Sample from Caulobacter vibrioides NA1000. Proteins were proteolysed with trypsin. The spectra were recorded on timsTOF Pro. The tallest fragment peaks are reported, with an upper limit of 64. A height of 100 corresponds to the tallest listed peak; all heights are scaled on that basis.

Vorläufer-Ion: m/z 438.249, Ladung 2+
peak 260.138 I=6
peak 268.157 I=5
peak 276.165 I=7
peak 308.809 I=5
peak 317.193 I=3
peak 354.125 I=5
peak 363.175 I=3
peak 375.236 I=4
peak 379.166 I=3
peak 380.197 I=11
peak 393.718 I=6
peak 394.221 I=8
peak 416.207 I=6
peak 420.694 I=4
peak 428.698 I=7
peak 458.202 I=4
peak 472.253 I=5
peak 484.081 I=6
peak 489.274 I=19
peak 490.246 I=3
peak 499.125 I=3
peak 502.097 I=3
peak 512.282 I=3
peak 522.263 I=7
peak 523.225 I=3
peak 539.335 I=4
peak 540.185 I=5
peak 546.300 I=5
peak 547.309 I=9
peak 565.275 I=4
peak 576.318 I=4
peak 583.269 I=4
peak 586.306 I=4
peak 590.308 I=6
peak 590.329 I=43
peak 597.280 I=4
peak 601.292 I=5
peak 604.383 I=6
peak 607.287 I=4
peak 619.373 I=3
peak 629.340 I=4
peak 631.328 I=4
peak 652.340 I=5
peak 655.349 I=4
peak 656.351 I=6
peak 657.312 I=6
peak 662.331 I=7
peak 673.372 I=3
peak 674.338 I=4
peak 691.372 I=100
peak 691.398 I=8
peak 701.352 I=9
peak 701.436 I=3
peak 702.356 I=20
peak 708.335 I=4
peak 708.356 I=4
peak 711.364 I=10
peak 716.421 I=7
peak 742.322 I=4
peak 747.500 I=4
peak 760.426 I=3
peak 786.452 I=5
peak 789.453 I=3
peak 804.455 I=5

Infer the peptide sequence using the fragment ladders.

Precursor m/z 438.249, charge 2+, neutral mass 874.483 Da.

Reading from the C-terminal end, the y series starts at water plus a proton (19.018):
y2 276.165: +257.147 = tentatively E + K, or R + T, order unknown
y3 375.236: +99.071 = V
y4 489.274: +114.038 = N
y5 590.329: +101.055 = T
y6 691.372: +101.043 = T
y7 804.455: +113.083 = L/I
Mass difference, last y ion to MH+: 71.04 = A

From these steps alone: ALTTNV{257.147}. Each L may be isoleucine.

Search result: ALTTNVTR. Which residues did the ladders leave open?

257.147 Da is TR, whose residues add up to 257.149.
Whole peptide: calculated 874.487 Da, measured 874.483.

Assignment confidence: 99%
Matched peaks:
y2 276.165
y3 375.236
y7-NH3++ 394.221
y4-NH3 472.253
y4 489.274
y5 590.329
y6-H2O 673.372
y6-NH3 674.338
y6 691.372
y7-H2O 786.452
y7 804.455